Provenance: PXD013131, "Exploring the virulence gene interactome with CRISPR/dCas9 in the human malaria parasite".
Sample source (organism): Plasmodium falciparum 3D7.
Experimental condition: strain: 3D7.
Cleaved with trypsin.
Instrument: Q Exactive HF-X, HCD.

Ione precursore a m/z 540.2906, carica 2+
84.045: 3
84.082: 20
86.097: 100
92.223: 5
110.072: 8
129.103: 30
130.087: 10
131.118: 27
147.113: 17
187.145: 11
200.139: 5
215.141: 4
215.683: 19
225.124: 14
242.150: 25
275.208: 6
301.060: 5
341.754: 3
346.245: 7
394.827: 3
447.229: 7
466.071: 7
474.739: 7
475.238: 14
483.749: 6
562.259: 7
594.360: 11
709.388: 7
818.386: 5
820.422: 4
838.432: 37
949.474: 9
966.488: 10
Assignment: IQEDTFAKK
Confidence: 0.99
Alternative assignments: none close
Chemical formula: C48H78N12O16
Monoisotopic mass: 1078.5659 Da
Error: +0.7 ppm
Explained intensity: 73%
Precursor neutral mass: 1078.567 Da
Order taken from the database: T5-F6
Ion assignments: y1 (147.113), y2 (275.208), y3 (346.245), y5 (594.360), y6 (709.388), y7 (838.432), y8 (966.488), y8(2+) (483.749), b2 (242.150), y1-H2O (129.103), y1-NH3 (130.087), y7-H2O (820.422), y8-H2O(2+) (474.739), y8-NH3(2+) (475.238), b2-NH3 (225.124), int(AK) (200.139), Imm-E-H2O (84.045), Imm-K-NH3 (84.082), Imm-L/I (86.097)